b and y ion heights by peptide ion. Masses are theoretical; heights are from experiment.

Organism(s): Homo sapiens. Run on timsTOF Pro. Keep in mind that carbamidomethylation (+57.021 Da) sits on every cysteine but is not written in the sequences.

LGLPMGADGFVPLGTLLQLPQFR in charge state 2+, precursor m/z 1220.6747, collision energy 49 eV
547.299	91	y4
640.349	28	b7
660.383	61	y5
755.376	100	b8
788.441	81	y6
812.397	62	b9
1058.534	66	b11
1115.657	20	y9
1172.679	29	y10
1382.815	62	y12

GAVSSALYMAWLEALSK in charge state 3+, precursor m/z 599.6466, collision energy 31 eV
315.166	80	b4
347.229	59	y3
473.235	77	b6
547.309	93	y5
586.320	73	b7
660.393	84	y6
846.472	100	y7
917.509	94	y8
951.460	86	b10
1048.550	54	y9
1211.613	59	y10

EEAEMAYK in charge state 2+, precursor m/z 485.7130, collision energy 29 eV
259.092	61	b2
310.176	69	y2
381.213	65	y3
512.254	51	y4
641.296	100	y5
712.333	45	y6
841.376	31	y7

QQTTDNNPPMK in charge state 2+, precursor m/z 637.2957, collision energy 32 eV
358.172	87	b3
586.302	51	y5
700.345	100	y6
815.372	65	y7
916.419	66	y8
1017.467	61	y9
1145.526	35	y10

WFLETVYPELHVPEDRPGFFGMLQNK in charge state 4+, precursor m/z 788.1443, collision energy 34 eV
334.155	100	b2
502.298	62	y4
867.935	87	y15++
936.465	54	y16++
939.461	35	b7
1106.054	55	y19++
1187.586	49	y20++

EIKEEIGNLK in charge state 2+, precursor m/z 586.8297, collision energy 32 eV
260.197	54	y2
431.261	45	y4
500.271	56	b4
544.345	51	y5
629.314	44	b5
673.388	41	y6
802.430	100	y7
930.525	16	y8
1043.609	48	y9

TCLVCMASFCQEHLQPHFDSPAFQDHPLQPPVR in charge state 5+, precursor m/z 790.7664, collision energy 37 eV
262.086	99	b2
375.170	58	b3
403.748	58	y7++
468.293	58	y4
474.238	51	b4
596.352	72	y5
634.269	59	b5
667.354	35	y11++
709.436	47	y6
751.399	62	y13++
794.915	93	y14++
806.488	60	y7
943.547	38	y8
1043.019	100	y18++
1296.641	19	y22++

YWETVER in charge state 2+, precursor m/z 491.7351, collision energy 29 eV
304.162	27	y2
350.150	26	b2
403.230	31	y3
479.193	25	b3
504.278	36	y4
633.320	100	y5
819.400	84	y6

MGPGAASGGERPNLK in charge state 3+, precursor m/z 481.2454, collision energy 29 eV
374.240	21	y3
435.743	40	y8++
471.293	16	y4
479.259	61	y9++
514.778	100	y10++
550.296	30	y11++
578.807	58	y12++
627.333	37	y13++
627.394	27	y5
655.844	27	y14++
756.436	31	y6
813.458	38	y7
870.479	57	y8
957.511	18	y9
1028.548	27	y10
1099.585	16	y11
1156.607	15	y12

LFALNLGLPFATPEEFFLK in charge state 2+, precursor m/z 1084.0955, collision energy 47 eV
332.197	98	b3
445.281	63	b4
559.324	70	b5
672.408	56	b6
729.429	100	b7
842.513	89	b8
1010.519	55	y8
1081.556	66	y9
1325.678	61	y11
1495.783	21	y13

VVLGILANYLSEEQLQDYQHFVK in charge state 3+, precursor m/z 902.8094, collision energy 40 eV
312.228	57	b3
369.250	71	b4
393.250	54	y3
482.334	54	b5
530.309	56	y4
595.418	53	b6
653.333	40	y10++
658.367	24	y5
666.455	33	b7
821.430	55	y6
825.892	55	y13++
882.434	73	y14++
936.457	37	y7
963.965	45	y15++
1020.987	72	y16++
1056.505	28	y17++
1064.516	25	y8
1113.047	100	y18++
1177.600	16	y9
1198.100	59	y20++
1254.642	49	y21++
1434.701	30	y11

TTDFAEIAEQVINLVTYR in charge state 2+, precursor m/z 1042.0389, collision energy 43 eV
338.182	91	y2
439.230	63	y3
465.198	72	b4
538.298	100	y4
651.382	74	y5
665.278	91	b6
765.425	64	y6
778.362	46	b7
849.399	54	b8
1105.636	8	y9
1234.679	22	y10
1305.716	56	y11
1318.652	78	b12
1547.843	17	y13
1618.880	37	y14

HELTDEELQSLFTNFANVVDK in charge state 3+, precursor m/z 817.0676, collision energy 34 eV
262.140	43	y2
361.208	63	y3
427.680	31	b7++
484.222	53	b8++
548.251	26	b9++
574.320	26	y5
577.796	43	y10++
591.767	43	b10++
596.267	52	b5
645.357	45	y6
648.309	63	b11++
677.854	50	y12++
721.844	74	b12++
725.310	18	b6
772.367	49	b13++
792.425	32	y7
854.353	29	b7
906.468	27	y8
967.437	39	b8
995.463	37	b17++
1007.516	24	y9
1044.997	100	b18++
1095.495	35	b9
1154.584	38	y10
1156.568	23	y20++
1182.527	29	b10
1295.611	25	b11
1354.700	32	y12

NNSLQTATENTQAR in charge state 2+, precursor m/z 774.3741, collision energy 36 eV
229.093	31	b2
316.125	25	b3
429.209	56	b4
475.262	43	y4
557.268	29	b5
589.305	41	y5
658.315	36	b6
718.348	37	y6
729.353	28	b7
819.396	83	y7
890.433	78	y8
959.443	23	b9
991.480	100	y9
1073.486	29	b10
1119.539	32	y10
1232.623	31	y11
1319.655	17	y12
1373.629	41	b13